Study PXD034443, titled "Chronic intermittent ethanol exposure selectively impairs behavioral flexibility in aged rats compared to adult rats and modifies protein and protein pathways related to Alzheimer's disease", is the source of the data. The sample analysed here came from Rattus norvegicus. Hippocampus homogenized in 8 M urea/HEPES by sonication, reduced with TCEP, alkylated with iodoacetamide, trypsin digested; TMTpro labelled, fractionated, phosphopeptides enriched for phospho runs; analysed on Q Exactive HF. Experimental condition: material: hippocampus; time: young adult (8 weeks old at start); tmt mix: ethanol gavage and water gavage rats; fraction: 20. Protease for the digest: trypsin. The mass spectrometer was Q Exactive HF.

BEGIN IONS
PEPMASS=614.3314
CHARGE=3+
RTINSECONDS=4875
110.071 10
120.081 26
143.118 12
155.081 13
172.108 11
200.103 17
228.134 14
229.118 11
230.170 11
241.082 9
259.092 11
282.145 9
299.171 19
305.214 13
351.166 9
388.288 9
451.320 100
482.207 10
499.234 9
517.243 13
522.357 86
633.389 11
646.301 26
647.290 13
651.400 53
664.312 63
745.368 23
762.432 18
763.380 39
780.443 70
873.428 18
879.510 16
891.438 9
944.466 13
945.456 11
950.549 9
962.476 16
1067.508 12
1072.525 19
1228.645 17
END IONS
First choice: QAVSMFVQAVEEAK(tmtpro)
Chance of being right: 0.99
Chemical formula: C75[13C]7H134N18[15N]2O25S; Monoisotopic mass: 1839.9725 Da; Matched intensity: 86%; Bonds covered: 11 of 13; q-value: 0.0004; Protein: Alpha-aminoadipic semialdehyde dehydrogenase (Aldh7a1, Q64057); Protein's organism: Rattus norvegicus; Measured neutral mass: 1839.972 Da
Labelled peaks:
mz,ion
451.320,y(1)
522.357,y(2)
780.443,y(4)
664.312,b(6)
651.400,y(3)
763.380,b(7)
120.081,immonium F
646.301,b(6)-H2O
745.368,b(7)-H2O
299.171,b(3)
762.432,y(4)-H2O
873.428,b(8)-H2O
200.103,b(2)
962.476,b(9)
879.510,y(5)
228.134,int(VQ)
517.243,b(5)
647.290,b(6)-NH3
944.466,b(9)-H2O
305.214,tag ion
945.456,b(9)-NH3
229.118,int(VE)
172.108,a(2)
259.092,int(EE)
633.389,y(3)-H2O
891.438,b(8)
282.145,b(3)-NH3
499.234,b(5)-H2O
241.082,int(EE-H2O)
950.549,y(6)